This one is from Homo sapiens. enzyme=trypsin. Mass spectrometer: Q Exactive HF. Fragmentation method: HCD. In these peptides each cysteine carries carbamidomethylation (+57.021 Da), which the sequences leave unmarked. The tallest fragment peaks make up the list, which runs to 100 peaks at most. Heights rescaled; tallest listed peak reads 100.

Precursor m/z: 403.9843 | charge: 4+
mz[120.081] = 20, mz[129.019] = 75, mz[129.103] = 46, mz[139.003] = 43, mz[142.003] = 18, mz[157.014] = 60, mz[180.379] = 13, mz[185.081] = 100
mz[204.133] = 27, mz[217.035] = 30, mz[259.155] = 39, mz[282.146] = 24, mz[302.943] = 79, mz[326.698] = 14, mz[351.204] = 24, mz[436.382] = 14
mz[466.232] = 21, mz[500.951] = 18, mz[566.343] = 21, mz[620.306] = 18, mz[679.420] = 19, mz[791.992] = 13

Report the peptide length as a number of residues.
The peptide has 15 residues.

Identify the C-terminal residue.
K = lysine.

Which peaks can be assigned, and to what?
immonium F at 120.081 | y1-H2O at 129.103 | y2 at 204.133 | y5++ at 282.146 | y3 at 351.204 | y4 at 466.232 | b5 at 566.343 | y6 at 620.306

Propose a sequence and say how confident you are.
LQRAPLKSVGPDFGK
Confidence: 99%